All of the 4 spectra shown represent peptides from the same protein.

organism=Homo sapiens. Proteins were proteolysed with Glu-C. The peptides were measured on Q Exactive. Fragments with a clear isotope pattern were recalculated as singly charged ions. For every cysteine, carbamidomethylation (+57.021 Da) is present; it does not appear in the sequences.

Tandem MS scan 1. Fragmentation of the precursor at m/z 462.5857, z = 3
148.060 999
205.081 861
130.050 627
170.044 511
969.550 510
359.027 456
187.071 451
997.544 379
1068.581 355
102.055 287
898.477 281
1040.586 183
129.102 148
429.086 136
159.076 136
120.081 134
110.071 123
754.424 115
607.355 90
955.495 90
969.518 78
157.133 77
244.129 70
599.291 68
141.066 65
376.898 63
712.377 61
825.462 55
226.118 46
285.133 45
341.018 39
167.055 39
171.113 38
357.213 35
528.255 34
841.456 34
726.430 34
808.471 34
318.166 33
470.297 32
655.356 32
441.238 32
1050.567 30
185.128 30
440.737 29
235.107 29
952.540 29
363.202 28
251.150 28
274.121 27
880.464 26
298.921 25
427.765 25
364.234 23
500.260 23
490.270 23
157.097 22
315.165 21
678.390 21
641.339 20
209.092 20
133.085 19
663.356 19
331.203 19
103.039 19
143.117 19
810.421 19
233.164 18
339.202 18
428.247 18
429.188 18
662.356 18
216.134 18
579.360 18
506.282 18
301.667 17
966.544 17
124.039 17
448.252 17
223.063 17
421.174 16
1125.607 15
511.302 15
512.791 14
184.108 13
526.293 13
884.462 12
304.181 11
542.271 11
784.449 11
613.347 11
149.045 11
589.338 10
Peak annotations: 148.060: y1 | 205.081: y2 | 318.166: y3 | 244.129: b2 | 357.213: b3 | 470.297: b4 | 607.355: b5 | 304.181: b5^2+ | 754.424: b6 | 841.456: b7 | 898.477: b8 | 997.544: b9 | 1068.581: b10 | 130.050: y1-H2O | 187.071: y2-H2O | 226.118: b2-H2O | 339.202: b3-H2O | 880.464: b8-H2O | 440.737: b8-H2O^2+ | 490.270: b9-H2O^2+ | 1050.567: b10-H2O | 216.134: a2 | 579.360: a5 | 726.430: a6 | 969.550: a9 | 1040.586: a10 | 129.102: internal GV-CO | 143.117: internal VA-CO | 157.097: internal GV | 157.133: internal AL-CO | 171.113: internal VA | 185.128: internal AL | 235.107: internal FS | 251.150: internal IH | 285.133: internal HF | 315.165: internal SGVA | 364.234: internal LIH | 429.188: internal HFSG | 511.302: internal LIHF | 102.055: Imm-E | 110.071: Imm-H | 120.081: Imm-F | 441.238: b8-H2O^2+ M+1
Possible identities: {"DKLIHFSGVALGE": 0.99}

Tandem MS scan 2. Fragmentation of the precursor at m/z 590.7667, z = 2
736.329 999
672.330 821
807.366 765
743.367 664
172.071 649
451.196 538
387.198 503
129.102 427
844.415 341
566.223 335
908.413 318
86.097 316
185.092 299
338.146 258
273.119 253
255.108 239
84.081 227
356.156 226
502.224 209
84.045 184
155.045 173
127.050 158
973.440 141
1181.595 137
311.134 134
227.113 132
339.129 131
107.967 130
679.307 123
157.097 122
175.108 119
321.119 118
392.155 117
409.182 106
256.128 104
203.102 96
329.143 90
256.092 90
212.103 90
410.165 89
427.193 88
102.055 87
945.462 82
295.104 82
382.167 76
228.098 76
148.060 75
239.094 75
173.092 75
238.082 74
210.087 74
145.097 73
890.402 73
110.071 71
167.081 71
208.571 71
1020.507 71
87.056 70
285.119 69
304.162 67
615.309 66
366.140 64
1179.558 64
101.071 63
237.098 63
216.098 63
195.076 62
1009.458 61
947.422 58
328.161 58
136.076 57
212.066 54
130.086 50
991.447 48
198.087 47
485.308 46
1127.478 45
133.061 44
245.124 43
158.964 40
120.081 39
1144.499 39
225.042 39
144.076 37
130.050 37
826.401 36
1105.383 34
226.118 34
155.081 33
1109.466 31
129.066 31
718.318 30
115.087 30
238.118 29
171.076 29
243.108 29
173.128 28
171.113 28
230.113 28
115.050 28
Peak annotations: 148.060: y1 | 304.162: y2 | 451.196: y3 | 566.223: y4 | 679.307: y5 | 736.329: y6 | 807.366: y7 | 908.413: y8 | 1009.458: y9 | 172.071: b2 | 273.119: b3 | 502.224: b6 | 615.309: b7 | 130.050: y1-H2O | 387.198: y3-CH4SO | 672.330: y6-CH4SO | 718.318: y6-H2O | 743.367: y7-CH4SO | 844.415: y8-CH4SO | 890.402: y8-H2O | 945.462: y9-CH4SO | 991.447: y9-H2O | 155.045: b2-NH3 | 255.108: b3-H2O | 256.092: b3-NH3 | 356.156: b4-H2O | 427.193: b5-H2O | 144.076: a2 | 245.124: a3 | 101.071: internal AG-CO | 129.066: internal AG | 145.097: internal TA-CO | 155.081: internal TA-H2O | 171.113: internal GL | 173.092: internal TA | 175.108: internal TT-CO | 185.092: internal TT-H2O | 198.087: internal NT-H2O | 203.102: internal TT | 212.103: internal TAG-H2O | 216.098: internal NT | 230.113: internal TAG | 84.045: Imm-E-H2O | 86.097: Imm-L/I | 87.056: Imm-N | 102.055: Imm-E
Possible identities: {"GNTTAGLDM(ox)RE": 0.99}

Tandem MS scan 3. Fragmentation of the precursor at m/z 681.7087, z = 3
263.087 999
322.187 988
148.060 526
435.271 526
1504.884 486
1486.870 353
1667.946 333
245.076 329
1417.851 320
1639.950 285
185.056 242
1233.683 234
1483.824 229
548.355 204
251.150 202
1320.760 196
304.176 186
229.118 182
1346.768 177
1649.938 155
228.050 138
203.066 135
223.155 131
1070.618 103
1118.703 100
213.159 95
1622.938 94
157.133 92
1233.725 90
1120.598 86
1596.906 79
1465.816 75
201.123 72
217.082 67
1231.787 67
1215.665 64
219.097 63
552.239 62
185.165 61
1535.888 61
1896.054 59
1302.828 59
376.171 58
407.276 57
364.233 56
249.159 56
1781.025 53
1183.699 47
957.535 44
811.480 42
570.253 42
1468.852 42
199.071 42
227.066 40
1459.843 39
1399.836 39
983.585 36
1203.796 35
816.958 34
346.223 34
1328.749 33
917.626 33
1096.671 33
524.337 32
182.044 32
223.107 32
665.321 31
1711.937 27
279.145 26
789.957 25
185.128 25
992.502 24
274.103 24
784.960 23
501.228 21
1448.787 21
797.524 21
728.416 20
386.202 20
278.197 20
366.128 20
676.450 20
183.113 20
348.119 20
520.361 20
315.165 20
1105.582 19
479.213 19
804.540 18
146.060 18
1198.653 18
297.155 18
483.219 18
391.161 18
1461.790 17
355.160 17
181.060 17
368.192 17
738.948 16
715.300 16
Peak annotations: 148.060: y1 | 263.087: y2 | 376.171: y3 | 185.128: b2 | 322.187: b3 | 435.271: b4 | 548.355: b5 | 676.450: b6 | 804.540: b7 | 917.626: b8 | 1118.703: b11 | 1231.787: b12 | 1302.828: b13 | 1417.851: b14 | 1504.884: b15 | 1667.946: b16 | 1781.025: b17 | 1896.054: b18 | 245.076: y2-H2O | 304.176: b3-H2O | 1399.836: b14-H2O | 1486.870: b15-H2O | 1649.938: b16-H2O | 157.133: a2 | 407.276: a4 | 520.361: a5 | 1203.796: a12 | 1639.950: a16 | 183.113: internal SL-H2O | 185.056: internal DS-H2O | 201.123: internal SL | 203.066: internal DS | 223.155: internal IH-CO | 229.118: internal LD | 251.150: internal IH | 274.103: internal ADS | 315.165: internal LGGS | 348.119: internal DSY-H2O | 364.233: internal IHI | 366.128: internal DSY | 479.213: internal DSYL
Possible identities: {"AIHIIKKLGGSLADSYLDE": 0.99}

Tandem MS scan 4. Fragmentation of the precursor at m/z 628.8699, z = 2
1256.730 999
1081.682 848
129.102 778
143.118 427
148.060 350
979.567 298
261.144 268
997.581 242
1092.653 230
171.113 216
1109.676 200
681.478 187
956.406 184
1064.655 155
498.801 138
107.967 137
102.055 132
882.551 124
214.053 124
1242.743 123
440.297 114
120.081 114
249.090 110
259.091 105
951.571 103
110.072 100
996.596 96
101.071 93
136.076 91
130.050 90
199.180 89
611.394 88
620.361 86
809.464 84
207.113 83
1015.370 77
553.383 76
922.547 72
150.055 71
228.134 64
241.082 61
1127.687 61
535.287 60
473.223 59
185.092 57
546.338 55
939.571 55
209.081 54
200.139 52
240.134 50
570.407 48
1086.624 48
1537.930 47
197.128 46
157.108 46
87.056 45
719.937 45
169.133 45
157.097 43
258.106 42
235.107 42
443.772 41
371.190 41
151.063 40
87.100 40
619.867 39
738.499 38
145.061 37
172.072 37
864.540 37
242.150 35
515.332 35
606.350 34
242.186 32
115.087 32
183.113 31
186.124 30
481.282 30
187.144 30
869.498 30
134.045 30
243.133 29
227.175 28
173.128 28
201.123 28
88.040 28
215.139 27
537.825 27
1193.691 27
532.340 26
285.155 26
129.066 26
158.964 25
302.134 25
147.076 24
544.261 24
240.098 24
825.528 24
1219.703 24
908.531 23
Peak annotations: 148.060: y1 | 261.144: y2 | 1086.624: y10 | 171.113: b2 | 440.297: b4 | 553.383: b5 | 681.478: b6 | 738.499: b7 | 825.528: b8 | 882.551: b9 | 996.596: b10 | 498.801: b10^2+ | 1109.676: b11 | 130.050: y1-H2O | 243.133: y2-H2O | 864.540: b9-H2O | 979.567: b10-NH3 | 1092.653: b11-NH3 | 546.338: b11-H2O^2+ | 143.118: a2 | 1081.682: a11 | 619.867: p-H2O^2+ | 620.361: p-NH3^2+ | 1256.730: p | 285.155: internal GNL | 87.056: Imm-N | 102.055: Imm-E
Possible identities: {"AVLRLKGSGNLE": 0.99}

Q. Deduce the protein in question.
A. T-complex protein 1 subunit beta (CCT2, P78371).

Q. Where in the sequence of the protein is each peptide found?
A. AVLRLKGSGNLE (186-197), AIHIIKKLGGSLADSYLDE (198-216), DKLIHFSGVALGE (357-369), GNTTAGLDMRE (472-482).

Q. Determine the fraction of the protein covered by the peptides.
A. Residues covered: 55; residues in the protein: 535; coverage: 10%.